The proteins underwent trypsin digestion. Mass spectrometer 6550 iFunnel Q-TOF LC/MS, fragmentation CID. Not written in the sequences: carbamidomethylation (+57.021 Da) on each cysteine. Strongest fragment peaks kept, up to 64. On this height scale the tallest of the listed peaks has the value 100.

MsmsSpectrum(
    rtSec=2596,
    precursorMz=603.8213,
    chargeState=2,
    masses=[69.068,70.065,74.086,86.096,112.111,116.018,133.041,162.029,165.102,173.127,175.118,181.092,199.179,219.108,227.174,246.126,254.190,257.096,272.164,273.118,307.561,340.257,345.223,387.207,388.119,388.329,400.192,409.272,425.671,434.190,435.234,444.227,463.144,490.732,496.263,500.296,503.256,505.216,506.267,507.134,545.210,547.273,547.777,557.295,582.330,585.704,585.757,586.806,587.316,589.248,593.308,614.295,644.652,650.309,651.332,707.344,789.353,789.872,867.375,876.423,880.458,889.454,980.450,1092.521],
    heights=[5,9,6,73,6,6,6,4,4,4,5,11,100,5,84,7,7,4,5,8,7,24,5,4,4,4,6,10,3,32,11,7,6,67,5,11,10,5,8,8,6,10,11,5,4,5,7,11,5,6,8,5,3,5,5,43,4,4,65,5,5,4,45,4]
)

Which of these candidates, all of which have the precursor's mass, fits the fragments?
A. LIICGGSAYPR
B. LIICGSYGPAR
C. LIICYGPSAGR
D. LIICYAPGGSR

Selected: A, LIICGGSAYPR. Matched b and y ions stand at 13 for A, 10 for B, 10 for C and 10 for D.

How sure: 99%
What each peak is: [(199.179, "a2+"), (227.174, "b2+"), (86.096, "imm L/I"), (490.732, "y9++"), (867.375, "y8+"), (980.450, "y9+"), (707.344, "y7+"), (434.190, "y8++"), (340.257, "b3+"), (547.777, "y10++ isotope"), (500.296, "b4+"), (435.234, "y3+"), (547.273, "y10++"), (70.065, "imm P"), (593.308, "y5+"), (506.267, "y4+"), (273.118, "int(GGSA)"), (444.227, "int(IICG)"), (133.041, "imm C(cam)"), (175.118, "y1+"), (387.207, "int(IIC)"), (425.671, "y8-NH3++")]